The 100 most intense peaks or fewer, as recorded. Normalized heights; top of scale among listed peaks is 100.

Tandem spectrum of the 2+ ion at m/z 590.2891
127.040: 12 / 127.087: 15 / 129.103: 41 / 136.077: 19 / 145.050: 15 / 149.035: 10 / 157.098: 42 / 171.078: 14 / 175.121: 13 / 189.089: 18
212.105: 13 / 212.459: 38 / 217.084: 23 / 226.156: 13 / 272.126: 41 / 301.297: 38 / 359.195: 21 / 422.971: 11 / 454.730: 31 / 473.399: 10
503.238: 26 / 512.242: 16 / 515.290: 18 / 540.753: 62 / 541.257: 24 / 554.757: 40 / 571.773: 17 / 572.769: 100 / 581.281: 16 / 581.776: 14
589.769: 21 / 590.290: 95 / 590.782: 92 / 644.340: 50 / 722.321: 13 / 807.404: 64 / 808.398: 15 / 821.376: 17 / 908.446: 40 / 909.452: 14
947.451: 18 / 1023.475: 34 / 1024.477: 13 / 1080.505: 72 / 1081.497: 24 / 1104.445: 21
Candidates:
* VGDTYERPKD - 99%
Mods: none
Formula: C50H78N14O19
Precursor mass error: +5.8 ppm
Source protein: Fibronectin (FN1, P02751)
Residues: 108-117
Protein's organism: Homo sapiens
Neutral mass: 1178.564 Da
Cleavage: one end was not made by the enzyme
Order not fixed by the main ion series: P8-D10
Annotated peaks: 359.195: y3 +PKD; 515.290: y4 +R; 644.340: y5 +E; 807.404: y6 +Y; 908.446: y7 +T; 454.730: y7^2; 1023.475: y8 +D; 512.242: y8^2; 1080.505: y9 +G; 540.753: y9^2; 157.098: b2 +VG; 272.126: b3 +D; 821.376: b7; 503.238: y8-18^2; 129.103: a2; 581.281: precursor-18^2; 590.290: precursor^2; 189.089: internal-DT-28; 217.084: internal-DT; 226.156: internal-PK; 136.077: immonium Y; 541.257: y9^2 iso1; 909.452: y7 iso1; 1024.477: y8 iso1

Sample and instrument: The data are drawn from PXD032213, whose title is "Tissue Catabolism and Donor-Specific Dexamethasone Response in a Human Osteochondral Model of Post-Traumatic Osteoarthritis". Origin (species): Homo sapiens. Recorded for this sample: material: explant culture medium; clinical group: normal (Collins grade 0-1); treatment: no treatment; time: pooled medium days 3-21; medium: low-glucose phenol red-free DMEM. Protein digestion was performed with trypsin. Fragmentation by HCD; spectra measured on Q Exactive HF-X.